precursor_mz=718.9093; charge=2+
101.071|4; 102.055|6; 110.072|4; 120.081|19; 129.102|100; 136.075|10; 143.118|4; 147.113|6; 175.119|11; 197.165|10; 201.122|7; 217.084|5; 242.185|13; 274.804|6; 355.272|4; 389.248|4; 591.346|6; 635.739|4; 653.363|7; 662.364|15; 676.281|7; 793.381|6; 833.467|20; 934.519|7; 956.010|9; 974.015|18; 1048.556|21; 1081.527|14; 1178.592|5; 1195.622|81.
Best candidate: IKFNTLETTLTR
Reliability: 99%
Molecular formula: C64H109N17O20 | Share of listed intensity explained: 50% | Cleavages seen: 8 of 11 | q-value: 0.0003
Peak labels:
  102.06 Imm-E
  120.08 Imm-F
  175.12 y_1
  242.19 b_2
  389.25 b_3
  591.35 y_5
  653.36 y_11-H2O²⁺
  662.36 y_11²⁺
  833.47 y_7
  934.52 y_8
  1048.56 b_9
  1178.59 y_10-NH3
  1195.62 y_10

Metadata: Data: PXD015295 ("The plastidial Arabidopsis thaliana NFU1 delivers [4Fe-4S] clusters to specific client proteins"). The sample under study is from Arabidopsis thaliana. Sample details: material: seedlings; time: 14 days; extract: anti-GFP co-immunoprecipitate. The protease here was trypsin. MS/MS acquired on Q Exactive. The peak lists were processed by MaxQuant, which moves fragments of known charge to their 1+ m/z.